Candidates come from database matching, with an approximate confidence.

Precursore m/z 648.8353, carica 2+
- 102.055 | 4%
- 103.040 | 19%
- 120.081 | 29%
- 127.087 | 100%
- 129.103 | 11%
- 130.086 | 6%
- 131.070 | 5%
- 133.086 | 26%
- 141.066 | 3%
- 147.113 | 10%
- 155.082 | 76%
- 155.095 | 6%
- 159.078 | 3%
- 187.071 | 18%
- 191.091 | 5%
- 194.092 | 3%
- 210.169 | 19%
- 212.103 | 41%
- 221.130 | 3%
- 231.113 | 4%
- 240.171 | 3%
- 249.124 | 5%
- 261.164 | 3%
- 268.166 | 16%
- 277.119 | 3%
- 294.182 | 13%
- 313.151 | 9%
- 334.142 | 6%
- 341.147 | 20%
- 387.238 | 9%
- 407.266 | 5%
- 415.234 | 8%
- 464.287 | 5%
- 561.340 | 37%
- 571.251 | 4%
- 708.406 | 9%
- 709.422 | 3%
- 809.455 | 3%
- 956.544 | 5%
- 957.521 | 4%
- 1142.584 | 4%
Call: (+26.02)-GAGEFTFPGLFK
ID confidence: fairly high
Modified residues: an acetaldehyde adduct on the N-terminus | Precursor mass error: +0.8 ppm | Bond coverage: 10 of 11 | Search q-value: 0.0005 | Observed mass: 1295.656 Da | Order not fixed by the main ion series: G1-A2
What each peak is: 127.09 (a2), 155.08 (b2), 212.10 (b3), 561.34 (y5), 120.08 (F immonium), 341.15 (b4), 187.07 (internal-GE), 268.17 (internal-PGL), 294.18 (y2), 129.10 (y1-H2O), 147.11 (y1), 313.15 (a4), 708.41 (y6), 415.23 (internal-FPGL), 334.14 (internal-GEF), 130.09 (y1-NH3), 407.27 (y3), 249.12 (internal-FT), 464.29 (y4), 231.11 (internal-FT-H2O), 1142.58 (y10), 102.06 (E immonium), 571.25 (b6-H2O), 221.13 (internal-FT-CO), 194.09 (b3-H2O), 809.46 (y7), 159.08 (internal-GE-CO), 277.12 (internal-EF)

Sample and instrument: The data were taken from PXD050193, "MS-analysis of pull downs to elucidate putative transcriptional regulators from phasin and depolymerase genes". Material from Cupriavidus necator H16 was analysed. Promoter pull-down assays with crude protein extracts of a Ralstonia eutropha (Cupriavidus necator) H16-derived PHA copolymer-producing strain were used to find putative transcriptional regulators of the phasin gene phaP1 and the depolymerase genes phaZ3 and phaZ5. Extracts came from the growth phase (24 h, basal PHA) and the PHA-accumulation phase (72 h) on canola oil. The sample: strain: Re2058/pCB113 (derived from H16); material: promoter pull-down eluate from crude protein extract; medium: mineral salts medium with canola oil and urea; treatment: promoter DNA pull-down. Cleaved with trypsin. The mass spectrometer used for acquisition was Q Exactive HF. Multiply charged fragments may be listed at their singly charged m/z, since the data were charge-deconvoluted.